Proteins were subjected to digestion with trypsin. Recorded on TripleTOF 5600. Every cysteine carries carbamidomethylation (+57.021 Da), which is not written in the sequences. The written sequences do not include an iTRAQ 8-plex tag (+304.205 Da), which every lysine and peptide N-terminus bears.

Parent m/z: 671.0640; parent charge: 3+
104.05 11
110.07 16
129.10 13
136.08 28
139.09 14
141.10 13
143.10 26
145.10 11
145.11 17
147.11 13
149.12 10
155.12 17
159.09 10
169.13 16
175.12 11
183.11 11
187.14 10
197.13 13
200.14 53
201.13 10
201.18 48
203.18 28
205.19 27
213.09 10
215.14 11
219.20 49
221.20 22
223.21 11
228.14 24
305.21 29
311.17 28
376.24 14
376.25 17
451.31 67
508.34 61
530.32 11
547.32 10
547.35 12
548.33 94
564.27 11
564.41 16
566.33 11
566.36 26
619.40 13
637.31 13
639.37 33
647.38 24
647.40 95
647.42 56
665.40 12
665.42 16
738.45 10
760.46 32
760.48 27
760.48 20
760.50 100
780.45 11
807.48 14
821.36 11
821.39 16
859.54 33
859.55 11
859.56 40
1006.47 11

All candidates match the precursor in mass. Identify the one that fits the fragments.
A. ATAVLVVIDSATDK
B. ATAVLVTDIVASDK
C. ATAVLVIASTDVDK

(C)
The matched b and y ions number 7 for A, 7 for B and 9 for C.

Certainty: confident
Peak identities:
- 305.21: intact tag
- 376.25: b(1)
- 451.31: y(1)
- 530.32: b(3)-H2O
- 548.33: b(3)
- 566.33: y(2)
- 619.40: a(4)
- 647.40: b(4)
- 665.40: prec-NH3^3
- 665.42: y(3)
- 760.48: b(5)
- 780.45: y(4)
- 859.56: b(6)